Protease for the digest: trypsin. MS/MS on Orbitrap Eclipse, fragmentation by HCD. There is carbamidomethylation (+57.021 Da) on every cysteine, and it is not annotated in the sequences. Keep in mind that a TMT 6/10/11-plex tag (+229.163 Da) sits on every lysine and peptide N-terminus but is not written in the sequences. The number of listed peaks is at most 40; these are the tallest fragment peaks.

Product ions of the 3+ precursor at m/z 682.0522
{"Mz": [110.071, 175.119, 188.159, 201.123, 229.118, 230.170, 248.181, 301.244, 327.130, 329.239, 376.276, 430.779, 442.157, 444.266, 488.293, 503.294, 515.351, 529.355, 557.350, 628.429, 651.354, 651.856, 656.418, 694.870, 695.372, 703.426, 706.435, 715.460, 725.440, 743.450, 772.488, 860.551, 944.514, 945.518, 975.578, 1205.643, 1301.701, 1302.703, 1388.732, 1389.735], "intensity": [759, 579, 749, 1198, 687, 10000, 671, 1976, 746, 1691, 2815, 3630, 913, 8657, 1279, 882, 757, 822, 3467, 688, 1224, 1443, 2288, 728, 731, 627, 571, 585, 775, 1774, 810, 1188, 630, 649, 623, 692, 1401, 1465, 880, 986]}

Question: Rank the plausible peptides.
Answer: VDIVSPGGDN(deam)AGSLRK
Estimated confidence: very high

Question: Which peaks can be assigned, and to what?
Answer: int SL 201.123 | int DI 229.118 | intact tag 230.170 | a1 301.244 | int PGGD 327.130 | b1 329.239 | y1 376.276 | y6(2+) 430.779 | int PGGDN(deam) 442.157 | b2 444.266 | y7(2+) 488.293 | y2-17 515.351 | a3 529.355 | b3 557.350 | y3-17 628.429 | y11(2+) 651.354 | y11(2+) 13C 651.856 | b4 656.418 | y12(2+) 694.870 | y12(2+) 13C 695.372 | y4-17 715.460 | b5-18 725.440 | b5 743.450 | y5-17 772.488 | y6 860.551 | y7 975.578 | y11 1301.701 | y11 13C 1302.703 | y12 1388.732 | y12 13C 1389.735

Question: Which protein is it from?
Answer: G protein-regulated inducer of neurite outgrowth 1 (Gprin1, Q3UNH4), residues 178 to 193.

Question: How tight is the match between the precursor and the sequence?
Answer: Using the theoretical m/z of 682.0528, one obtains an error of -0.9 ppm.

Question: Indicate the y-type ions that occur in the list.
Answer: y1, y6, y7, y11 and y12.

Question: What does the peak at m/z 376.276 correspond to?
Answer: What appears at m/z 376.276 is y1, namely the last residue (K), charge 1+.